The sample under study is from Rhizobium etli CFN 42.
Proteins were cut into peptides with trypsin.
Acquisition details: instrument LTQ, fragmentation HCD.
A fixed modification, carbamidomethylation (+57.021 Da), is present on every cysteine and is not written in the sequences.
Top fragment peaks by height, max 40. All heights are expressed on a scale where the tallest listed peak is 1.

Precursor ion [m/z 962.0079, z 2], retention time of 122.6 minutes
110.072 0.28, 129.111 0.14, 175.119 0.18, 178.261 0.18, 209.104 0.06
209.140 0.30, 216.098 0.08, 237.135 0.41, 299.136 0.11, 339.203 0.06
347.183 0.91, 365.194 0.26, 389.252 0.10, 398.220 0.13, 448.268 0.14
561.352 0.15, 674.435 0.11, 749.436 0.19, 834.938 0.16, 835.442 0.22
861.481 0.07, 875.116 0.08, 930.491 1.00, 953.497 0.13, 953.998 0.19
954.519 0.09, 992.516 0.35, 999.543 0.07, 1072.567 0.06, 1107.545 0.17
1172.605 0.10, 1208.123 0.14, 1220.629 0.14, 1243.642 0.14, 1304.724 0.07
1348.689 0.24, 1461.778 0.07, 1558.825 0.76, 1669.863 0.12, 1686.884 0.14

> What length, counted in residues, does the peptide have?
It has 19 residues.

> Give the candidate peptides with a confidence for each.
HVQPIGALDGADYVGIAAR 99%

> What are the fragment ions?
b3-H2O 347.183
y16 1558.825
b2 237.135
y10 992.516
a2 209.140
H immonium 110.072
b3 365.194
y14 1348.689
y17-H2O²⁺ isotope 835.442
y7 749.436
prec-NH3²⁺ isotope 953.998
y1 175.119
y11 1107.545
y17-H2O²⁺ 834.938
y12 1220.629
y17 1686.884
prec-NH3²⁺ 953.497
y17-NH3 1669.863
y15 1461.778
QPI internal 339.203

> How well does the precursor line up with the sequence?
Theoretical m/z 962.0078; mass error +0.1 ppm.

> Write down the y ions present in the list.
y1, y7, y10, y11, y12, y14, y15, y16 and y17.

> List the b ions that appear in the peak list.
b2 and b3.